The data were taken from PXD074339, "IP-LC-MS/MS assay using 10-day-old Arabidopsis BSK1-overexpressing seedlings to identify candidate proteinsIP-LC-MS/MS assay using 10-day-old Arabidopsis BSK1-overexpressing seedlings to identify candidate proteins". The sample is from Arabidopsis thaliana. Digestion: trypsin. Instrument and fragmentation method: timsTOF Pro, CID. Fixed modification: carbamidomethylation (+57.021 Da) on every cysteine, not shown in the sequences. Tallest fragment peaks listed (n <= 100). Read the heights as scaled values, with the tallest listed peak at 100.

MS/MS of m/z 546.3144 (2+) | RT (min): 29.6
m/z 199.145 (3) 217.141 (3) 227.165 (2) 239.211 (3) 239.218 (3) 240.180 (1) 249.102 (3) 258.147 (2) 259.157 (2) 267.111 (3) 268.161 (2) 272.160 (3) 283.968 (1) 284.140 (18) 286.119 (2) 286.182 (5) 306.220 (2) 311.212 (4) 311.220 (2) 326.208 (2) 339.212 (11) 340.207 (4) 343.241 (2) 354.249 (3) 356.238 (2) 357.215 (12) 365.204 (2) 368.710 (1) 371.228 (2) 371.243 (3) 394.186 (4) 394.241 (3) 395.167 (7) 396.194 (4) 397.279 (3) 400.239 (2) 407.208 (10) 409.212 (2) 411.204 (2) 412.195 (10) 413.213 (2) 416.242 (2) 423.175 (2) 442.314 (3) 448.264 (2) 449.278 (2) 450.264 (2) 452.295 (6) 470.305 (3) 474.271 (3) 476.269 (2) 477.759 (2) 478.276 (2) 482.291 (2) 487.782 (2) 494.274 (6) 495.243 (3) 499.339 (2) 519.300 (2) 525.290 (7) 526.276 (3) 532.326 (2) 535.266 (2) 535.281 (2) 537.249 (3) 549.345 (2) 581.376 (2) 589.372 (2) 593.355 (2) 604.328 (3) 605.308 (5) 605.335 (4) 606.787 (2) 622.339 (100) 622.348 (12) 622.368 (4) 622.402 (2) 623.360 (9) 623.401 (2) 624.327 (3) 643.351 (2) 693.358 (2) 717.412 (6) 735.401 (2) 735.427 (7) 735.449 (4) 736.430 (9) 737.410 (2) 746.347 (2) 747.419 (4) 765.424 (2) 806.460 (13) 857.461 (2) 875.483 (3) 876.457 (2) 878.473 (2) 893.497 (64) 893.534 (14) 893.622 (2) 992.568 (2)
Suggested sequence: VVGTLFGSRR - 0.65
Neutral mass: 1090.614 Da
Labelled peaks:
b2	199.145
VGT internal	258.147
GTL internal	272.160
b4	357.215
VGTL internal	371.228
y3-H2O	400.239
b9-H2O^2+	450.264
b5-H2O	452.295
b5	470.305
y9-H2O^2+	487.782
y5-H2O	604.328
y5	622.339
y6-H2O	717.412
y6	735.427
y8-H2O	875.483
y8	893.497
y9	992.568